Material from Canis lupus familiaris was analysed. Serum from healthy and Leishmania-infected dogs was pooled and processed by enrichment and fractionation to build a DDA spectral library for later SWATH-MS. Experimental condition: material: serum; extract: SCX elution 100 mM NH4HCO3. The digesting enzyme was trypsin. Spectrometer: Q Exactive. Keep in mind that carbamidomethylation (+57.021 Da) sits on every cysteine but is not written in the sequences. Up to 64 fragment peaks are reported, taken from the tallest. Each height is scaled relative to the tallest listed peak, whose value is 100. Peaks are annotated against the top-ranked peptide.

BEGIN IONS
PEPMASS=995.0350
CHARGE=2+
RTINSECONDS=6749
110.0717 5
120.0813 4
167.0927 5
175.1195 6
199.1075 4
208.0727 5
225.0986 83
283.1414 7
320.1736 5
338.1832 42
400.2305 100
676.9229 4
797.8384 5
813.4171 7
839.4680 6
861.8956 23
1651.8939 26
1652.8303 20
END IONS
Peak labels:
- 175.1195: y1
- 400.2305: y4
- 813.4171: y8
- 1651.8939: y16
- 225.0986: b2
- 338.1832: b3
- 320.1736: b3-H2O
- 283.1414: int(PGQ)
- 110.0717: imm H
Putative peptide: SHLPGQQTTLIIQGDPGAR [0.90]
PTMs: none
Chemical formula: C85H141N27O28
Cleavages seen: 5 of 18
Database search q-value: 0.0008
Protein: Complement C3 (C3, A0A8C0NYP3)
Residues: 622-640
Taxon: Canis lupus
Observed mass: 1988.055 Da